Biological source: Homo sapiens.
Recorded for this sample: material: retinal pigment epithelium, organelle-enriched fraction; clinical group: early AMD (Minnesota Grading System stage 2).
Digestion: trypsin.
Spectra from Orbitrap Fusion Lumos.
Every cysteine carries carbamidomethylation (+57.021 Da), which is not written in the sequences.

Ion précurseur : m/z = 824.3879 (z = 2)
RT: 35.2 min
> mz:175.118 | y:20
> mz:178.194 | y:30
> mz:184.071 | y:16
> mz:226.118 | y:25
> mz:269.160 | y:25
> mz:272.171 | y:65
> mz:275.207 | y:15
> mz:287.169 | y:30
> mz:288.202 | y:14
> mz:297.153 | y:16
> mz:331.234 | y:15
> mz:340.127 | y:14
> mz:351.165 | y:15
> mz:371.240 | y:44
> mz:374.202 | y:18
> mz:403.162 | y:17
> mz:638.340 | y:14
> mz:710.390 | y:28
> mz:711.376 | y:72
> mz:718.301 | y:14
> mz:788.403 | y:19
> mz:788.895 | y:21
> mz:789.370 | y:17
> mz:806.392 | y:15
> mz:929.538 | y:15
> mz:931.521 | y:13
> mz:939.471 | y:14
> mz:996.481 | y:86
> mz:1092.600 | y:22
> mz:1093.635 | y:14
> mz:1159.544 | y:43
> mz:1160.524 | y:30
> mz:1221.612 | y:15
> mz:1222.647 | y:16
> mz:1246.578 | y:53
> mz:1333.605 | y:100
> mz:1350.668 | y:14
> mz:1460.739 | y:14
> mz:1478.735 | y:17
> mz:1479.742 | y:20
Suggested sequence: GSGISSYGNNPQDVPR
Assignment confidence: very high, 99%
Runners-up: none in contention
Modifications: none
Calculated mass: 1646.7649 Da
Precursor error: -2.2 ppm
Explained intensity: 50%
Protein: Ectonucleoside triphosphate diphosphohydrolase 3 (ENTPD3, O75355)
Location: 96-111
Species: Homo sapiens
Neutral mass: 1646.761 Da
Residues the ladder does not order: G1-I4, P11-D13
Matched peaks:
> mz:175.118 | y:20 | ion:y1
> mz:178.194 | y:30 | ion:unknown
> mz:184.071 | y:16 | ion:b3-H2O
> mz:226.118 | y:25 | ion:unknown
> mz:269.160 | y:25 | ion:unknown
> mz:272.171 | y:65 | ion:y2
> mz:275.207 | y:15 | ion:unknown
> mz:287.169 | y:30 | ion:unknown
> mz:288.202 | y:14 | ion:unknown
> mz:297.153 | y:16 | ion:b4-H2O
> mz:331.234 | y:15 | ion:unknown
> mz:340.127 | y:14 | ion:unknown
> mz:351.165 | y:15 | ion:unknown
> mz:371.240 | y:44 | ion:y3
> mz:374.202 | y:18 | ion:unknown
> mz:403.162 | y:17 | ion:unknown
> mz:638.340 | y:14 | ion:unknown
> mz:710.390 | y:28 | ion:unknown
> mz:711.376 | y:72 | ion:y6
> mz:718.301 | y:14 | ion:unknown
> mz:788.403 | y:19 | ion:unknown
> mz:788.895 | y:21 | ion:unknown
> mz:789.370 | y:17 | ion:unknown
> mz:806.392 | y:15 | ion:unknown
> mz:929.538 | y:15 | ion:unknown
> mz:931.521 | y:13 | ion:unknown
> mz:939.471 | y:14 | ion:y8
> mz:996.481 | y:86 | ion:y9
> mz:1092.600 | y:22 | ion:unknown
> mz:1093.635 | y:14 | ion:unknown
> mz:1159.544 | y:43 | ion:y10
> mz:1160.524 | y:30 | ion:unknown
> mz:1221.612 | y:15 | ion:unknown
> mz:1222.647 | y:16 | ion:unknown
> mz:1246.578 | y:53 | ion:y11
> mz:1333.605 | y:100 | ion:y12
> mz:1350.668 | y:14 | ion:unknown
> mz:1460.739 | y:14 | ion:unknown
> mz:1478.735 | y:17 | ion:unknown
> mz:1479.742 | y:20 | ion:unknown
Probable co-eluting peptide: APGAEEYAQQDVLKK (2+, m/z 823.92): b3 226.118, y2 275.207, b7 718.301, y8 929.538, y9 1092.600, y13 1478.735